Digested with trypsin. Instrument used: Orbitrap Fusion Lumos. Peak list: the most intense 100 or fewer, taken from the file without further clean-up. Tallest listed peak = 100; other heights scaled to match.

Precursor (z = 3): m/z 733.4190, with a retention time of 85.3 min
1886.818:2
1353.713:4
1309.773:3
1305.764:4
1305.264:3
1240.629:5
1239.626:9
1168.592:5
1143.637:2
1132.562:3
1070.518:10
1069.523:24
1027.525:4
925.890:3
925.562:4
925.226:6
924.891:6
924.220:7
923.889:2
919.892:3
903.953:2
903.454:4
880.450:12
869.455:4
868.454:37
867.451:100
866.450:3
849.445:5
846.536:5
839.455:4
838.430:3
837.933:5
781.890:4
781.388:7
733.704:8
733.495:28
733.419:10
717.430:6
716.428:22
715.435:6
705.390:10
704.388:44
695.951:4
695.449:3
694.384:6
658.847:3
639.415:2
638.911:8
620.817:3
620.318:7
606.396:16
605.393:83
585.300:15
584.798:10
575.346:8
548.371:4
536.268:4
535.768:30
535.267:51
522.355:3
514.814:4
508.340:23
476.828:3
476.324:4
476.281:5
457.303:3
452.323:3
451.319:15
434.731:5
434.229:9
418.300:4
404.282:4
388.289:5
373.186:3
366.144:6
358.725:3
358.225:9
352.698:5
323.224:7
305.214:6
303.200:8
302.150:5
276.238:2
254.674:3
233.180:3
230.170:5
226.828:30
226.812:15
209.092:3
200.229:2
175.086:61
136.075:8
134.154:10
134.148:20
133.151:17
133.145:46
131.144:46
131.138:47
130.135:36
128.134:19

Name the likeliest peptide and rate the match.
1. [TMTpro]-GNVEYW[Oxidation]VALIQPGK[TMTpro], probability 90%

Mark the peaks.
867.451: b_5, 605.393: y_3, 131.138: reporter, 131.144: reporter, 133.145: reporter, 704.388: b_4, 868.454: b_5 M+1, 130.135: reporter, 1069.523: b_6, 508.340: y_2, 716.428: y_4-17, 134.148: reporter, 128.134: reporter, 133.151: reporter, 606.396: y_3 M+1, 451.319: y_1, 733.419: precursor(3+), 134.154: reporter, 1070.518: b_6 M+1, 705.390: b_4 M+1, 1239.626: b_8, 575.346: b_3, 136.075: imm(Y), 303.200: y_3(2+), 717.430: y_4-17 M+1, 305.214: cleaved tag, 366.144: int. YW[Oxidation], 1168.592: b_7, 476.281: b_2, 846.536: y_5, 302.150: int. W[Oxidation]V, 849.445: b_5-18, 1240.629: b_8 M+1, 869.455: b_5 M+2, 839.455: a_5, 452.323: y_1 M+1, 373.186: int. W[Oxidation]VA, 254.674: y_2(2+)

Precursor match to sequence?
Calculated m/z: 733.4204; error: -1.8 ppm.

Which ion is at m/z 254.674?
m/z 254.674: y_2(2+), the last 2 residues (GK), charge 2+.

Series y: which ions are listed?
y1, y2, y3 and y5.